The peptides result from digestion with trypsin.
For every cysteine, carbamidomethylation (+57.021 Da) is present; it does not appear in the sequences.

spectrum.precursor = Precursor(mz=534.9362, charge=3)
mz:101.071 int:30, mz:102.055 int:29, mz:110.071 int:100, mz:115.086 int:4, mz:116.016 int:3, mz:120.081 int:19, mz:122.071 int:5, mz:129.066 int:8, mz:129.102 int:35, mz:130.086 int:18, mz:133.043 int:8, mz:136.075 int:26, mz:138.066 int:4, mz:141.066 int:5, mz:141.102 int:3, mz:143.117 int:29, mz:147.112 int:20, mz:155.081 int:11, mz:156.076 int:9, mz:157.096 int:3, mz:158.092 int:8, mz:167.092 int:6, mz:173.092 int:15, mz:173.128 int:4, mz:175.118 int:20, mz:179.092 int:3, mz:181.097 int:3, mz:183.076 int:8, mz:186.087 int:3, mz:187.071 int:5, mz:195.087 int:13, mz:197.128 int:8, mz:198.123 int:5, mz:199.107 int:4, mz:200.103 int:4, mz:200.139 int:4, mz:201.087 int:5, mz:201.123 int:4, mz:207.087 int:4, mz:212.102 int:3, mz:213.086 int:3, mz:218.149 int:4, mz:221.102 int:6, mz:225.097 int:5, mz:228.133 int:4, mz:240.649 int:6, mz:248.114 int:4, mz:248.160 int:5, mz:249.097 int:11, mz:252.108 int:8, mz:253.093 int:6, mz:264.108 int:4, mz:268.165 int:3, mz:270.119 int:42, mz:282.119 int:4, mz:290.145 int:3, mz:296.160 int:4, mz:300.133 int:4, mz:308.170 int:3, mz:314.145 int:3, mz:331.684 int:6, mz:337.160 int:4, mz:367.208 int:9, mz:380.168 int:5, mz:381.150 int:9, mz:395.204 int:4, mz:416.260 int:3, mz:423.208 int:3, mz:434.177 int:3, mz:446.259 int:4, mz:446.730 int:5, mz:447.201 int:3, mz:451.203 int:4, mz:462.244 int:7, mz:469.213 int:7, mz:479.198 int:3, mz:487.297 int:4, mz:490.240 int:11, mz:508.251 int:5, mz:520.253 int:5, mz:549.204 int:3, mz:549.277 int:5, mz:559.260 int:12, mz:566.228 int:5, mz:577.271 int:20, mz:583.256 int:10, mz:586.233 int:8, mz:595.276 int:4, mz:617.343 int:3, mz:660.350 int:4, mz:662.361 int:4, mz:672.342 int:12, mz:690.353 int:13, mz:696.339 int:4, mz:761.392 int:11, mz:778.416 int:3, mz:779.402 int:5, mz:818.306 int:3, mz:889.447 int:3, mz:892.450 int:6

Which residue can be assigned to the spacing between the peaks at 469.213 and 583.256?
Taking the difference yields 114.043, in agreement with asparagine (N), residue mass 114.043.

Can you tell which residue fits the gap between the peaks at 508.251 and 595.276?
The observed gap, 87.025, agrees with the residue mass of serine (S), 87.032.

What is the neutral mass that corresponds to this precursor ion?
1601.787 Da = 3 × (m/z − 1.00728).

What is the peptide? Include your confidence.
EALGHSIAQLNAQHN (99%)

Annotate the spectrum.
{"y2": 270.12, "y4": 469.21, "y5": 583.26, "y6": 696.34, "b2": 201.09, "b5": 508.25, "b6": 595.28, "b8": 779.40, "y2-H2O": 252.11, "y2-NH3": 253.09, "y3-H2O": 380.17, "y3-NH3": 381.15, "y4-H2O": 451.20, "y5-NH3": 566.23, "b2-H2O": 183.08, "b3-H2O": 296.16, "b5-H2O": 490.24, "b6-H2O": 577.27, "b7-H2O": 690.35, "b8-H2O": 761.39, "b9-H2O": 889.45, "a1": 102.06, "a2": 173.09, "internal GHS-H2O": 264.11, "internal GHS": 282.12, "internal LGH": 308.17, "internal NAQ": 314.15, "internal AQH": 337.16, "internal LGHS": 395.20, "Imm-Q": 101.07, "Imm-H": 110.07}

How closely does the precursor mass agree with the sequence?
Calculated m/z 534.9376 implies an error of -2.6 ppm.